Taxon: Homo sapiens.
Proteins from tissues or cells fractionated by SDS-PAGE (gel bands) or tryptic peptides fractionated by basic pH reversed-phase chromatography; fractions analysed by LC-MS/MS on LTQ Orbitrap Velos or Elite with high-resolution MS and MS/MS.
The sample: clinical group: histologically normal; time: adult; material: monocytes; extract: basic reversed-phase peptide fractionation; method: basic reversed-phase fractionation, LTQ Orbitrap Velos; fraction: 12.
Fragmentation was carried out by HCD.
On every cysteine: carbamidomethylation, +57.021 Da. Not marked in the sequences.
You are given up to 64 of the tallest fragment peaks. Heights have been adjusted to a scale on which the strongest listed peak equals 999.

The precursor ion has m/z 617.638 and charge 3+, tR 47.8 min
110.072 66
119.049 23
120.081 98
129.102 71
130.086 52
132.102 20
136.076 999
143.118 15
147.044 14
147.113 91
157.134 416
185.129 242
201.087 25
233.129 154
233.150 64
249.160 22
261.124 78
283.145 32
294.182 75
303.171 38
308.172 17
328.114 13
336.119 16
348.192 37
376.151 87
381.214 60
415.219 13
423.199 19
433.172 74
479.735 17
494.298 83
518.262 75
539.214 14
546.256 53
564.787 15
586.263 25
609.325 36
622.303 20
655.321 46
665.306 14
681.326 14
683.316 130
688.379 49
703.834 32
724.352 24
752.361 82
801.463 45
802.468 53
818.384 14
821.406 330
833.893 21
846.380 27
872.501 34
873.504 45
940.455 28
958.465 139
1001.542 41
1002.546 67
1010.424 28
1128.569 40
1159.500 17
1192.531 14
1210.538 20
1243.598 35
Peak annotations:
* 147.113 = y1
* 294.182 = y2
* 381.214 = y3
* 494.298 = y4
* 609.325 = y5
* 724.352 = y6
* 821.406 = y7
* 958.465 = y8
* 479.735 = y8(2+)
* 1128.569 = y10
* 564.787 = y10(2+)
* 1243.598 = y11
* 622.303 = y11(2+)
* 703.834 = y12(2+)
* 752.361 = y13(2+)
* 833.893 = y14(2+)
* 185.129 = b2
* 348.192 = b3
* 129.102 = y1-18
* 130.086 = y1-17
* 940.455 = y8-18
* 157.134 = a2
* 233.129 = int(YP-28)
* 261.124 = int(YP)
* 308.172 = int(GIH)
* 328.114 = int(PDD)
* 336.119 = int(YDG)
* 376.151 = int(PYD)
* 423.199 = int(DGIH)
* 433.172 = int(PYDG)
* 539.214 = int(YPYD)
* 546.256 = int(PYDGI)
* 683.316 = int(PYDGIH)
* 110.072 = Imm-H
* 120.081 = Imm-F
* 136.076 = Imm-Y
Leading candidate: ALYPYDGIHPDDLSFK
How sure: 99%
Next best: none
Mods: none; Elemental formula: C87H123N19O26; Explained intensity: 81%; Order taken from the database: A1-L2, G7-I8